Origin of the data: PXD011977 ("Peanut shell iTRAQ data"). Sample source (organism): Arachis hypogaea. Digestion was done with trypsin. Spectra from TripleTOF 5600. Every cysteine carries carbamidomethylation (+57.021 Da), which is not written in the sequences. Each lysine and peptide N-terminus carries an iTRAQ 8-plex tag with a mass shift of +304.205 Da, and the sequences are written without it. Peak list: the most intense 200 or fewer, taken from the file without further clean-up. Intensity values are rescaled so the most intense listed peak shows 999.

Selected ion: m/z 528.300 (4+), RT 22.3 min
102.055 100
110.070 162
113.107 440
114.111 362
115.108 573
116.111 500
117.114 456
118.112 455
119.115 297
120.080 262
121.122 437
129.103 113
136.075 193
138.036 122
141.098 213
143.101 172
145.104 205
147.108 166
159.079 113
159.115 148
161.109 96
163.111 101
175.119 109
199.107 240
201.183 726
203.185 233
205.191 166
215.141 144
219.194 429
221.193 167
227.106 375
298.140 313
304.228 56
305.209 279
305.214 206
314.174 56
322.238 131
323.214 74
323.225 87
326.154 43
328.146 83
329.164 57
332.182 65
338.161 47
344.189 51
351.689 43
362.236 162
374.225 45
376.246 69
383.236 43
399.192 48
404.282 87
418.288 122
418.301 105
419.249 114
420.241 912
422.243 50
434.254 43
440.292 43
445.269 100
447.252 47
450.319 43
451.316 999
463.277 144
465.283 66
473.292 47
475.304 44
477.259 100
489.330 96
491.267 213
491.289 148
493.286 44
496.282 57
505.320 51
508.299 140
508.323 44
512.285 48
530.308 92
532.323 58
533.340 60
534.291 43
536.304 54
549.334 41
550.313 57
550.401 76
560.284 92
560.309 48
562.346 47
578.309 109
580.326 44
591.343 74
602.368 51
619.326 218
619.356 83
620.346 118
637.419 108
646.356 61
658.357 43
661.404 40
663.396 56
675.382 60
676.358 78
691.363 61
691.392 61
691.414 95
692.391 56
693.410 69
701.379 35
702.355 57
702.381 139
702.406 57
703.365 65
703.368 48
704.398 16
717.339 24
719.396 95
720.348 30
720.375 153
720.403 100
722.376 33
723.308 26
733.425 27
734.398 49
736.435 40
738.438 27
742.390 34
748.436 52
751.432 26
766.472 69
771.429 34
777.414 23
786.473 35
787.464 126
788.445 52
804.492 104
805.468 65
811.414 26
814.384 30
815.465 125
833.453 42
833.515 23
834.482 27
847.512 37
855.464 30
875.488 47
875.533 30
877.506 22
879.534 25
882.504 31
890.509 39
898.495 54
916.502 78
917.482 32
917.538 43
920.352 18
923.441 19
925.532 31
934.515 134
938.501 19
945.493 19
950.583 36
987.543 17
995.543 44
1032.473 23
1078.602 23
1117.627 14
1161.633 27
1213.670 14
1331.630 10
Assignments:
m/z 102.055: immonium E
m/z 113.107: reporter ion
m/z 114.111: reporter ion
m/z 115.108: reporter ion
m/z 116.111: reporter ion
m/z 117.114: reporter ion
m/z 118.112: reporter ion
m/z 119.115: reporter ion
m/z 121.122: reporter ion
m/z 298.140: internal PEA
m/z 305.214: whole tag
m/z 420.241: b1
m/z 451.316: y1
m/z 463.277: a2
m/z 491.267: b2
m/z 580.326: y8-NH3 2+
m/z 591.343: a3
m/z 619.326: b3
m/z 637.419: y3
m/z 692.391: a4
m/z 702.381: b4-H2O
m/z 703.365: b4-NH3
m/z 720.375: b4
m/z 748.436: y4-H2O
m/z 766.472: y4
m/z 805.468: a5
m/z 815.465: b5-H2O
m/z 833.453: b5
m/z 879.534: y5
m/z 916.502: b6-H2O
m/z 917.482: b6-NH3
m/z 934.515: b6
m/z 950.583: y6
Shortlist:
#1 DAQTITPEALESVK (prob. 0.99)
Formula: C78[13C]14H156N22[15N]2O31; Intensity explained: 41%; Cleavages seen: 11 of 13; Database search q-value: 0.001; Neutral mass: 2109.171 Da; Order taken from the database: P7-E8, S12-V13